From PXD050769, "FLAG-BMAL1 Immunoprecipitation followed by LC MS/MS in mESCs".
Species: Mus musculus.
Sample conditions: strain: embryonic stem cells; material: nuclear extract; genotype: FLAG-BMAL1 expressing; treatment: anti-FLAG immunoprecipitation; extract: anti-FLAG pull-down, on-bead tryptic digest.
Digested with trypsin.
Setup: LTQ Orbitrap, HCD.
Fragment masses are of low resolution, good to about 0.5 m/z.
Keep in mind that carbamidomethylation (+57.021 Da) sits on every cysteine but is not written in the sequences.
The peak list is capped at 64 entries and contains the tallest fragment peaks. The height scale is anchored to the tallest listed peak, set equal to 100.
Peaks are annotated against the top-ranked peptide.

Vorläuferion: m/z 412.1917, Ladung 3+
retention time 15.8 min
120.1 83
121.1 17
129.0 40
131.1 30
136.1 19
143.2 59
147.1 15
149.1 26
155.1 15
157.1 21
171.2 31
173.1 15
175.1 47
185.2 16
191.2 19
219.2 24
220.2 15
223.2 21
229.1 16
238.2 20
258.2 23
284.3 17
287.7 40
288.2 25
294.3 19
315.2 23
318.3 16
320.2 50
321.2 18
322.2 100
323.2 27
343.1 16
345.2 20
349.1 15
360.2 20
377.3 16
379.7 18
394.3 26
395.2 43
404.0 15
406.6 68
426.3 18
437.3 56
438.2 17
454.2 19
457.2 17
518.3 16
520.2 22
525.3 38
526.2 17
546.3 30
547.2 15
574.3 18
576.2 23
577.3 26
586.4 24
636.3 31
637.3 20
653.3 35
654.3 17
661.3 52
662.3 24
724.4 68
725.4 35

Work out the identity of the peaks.
120.1 is F immonium, 136.1 is Y immonium, 157.1 is y(1)-H2O, 175.1 is y(1), 219.2 is y(3) 2+, 287.7 is y(4) 2+, 320.2 is b(2), 322.2 is y(2), 345.2 is y(5) 2+, 406.6 is precursor-H2O 3+, 437.3 is y(3), 438.2 is y(3) iso1, 457.2 is b(7) 2+, 546.3 is b(4), 574.3 is y(4), 661.3 is b(5), 662.3 is b(5) iso1

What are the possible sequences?
RYPEDHDFR
Match confidence: almost certain

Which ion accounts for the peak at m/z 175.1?
m/z 175.1 represents y(1), namely the last residue (R), charge 1+.

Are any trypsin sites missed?
Uncut after R1; total 1.

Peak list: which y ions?
y1, y2, y3, y4 and y5.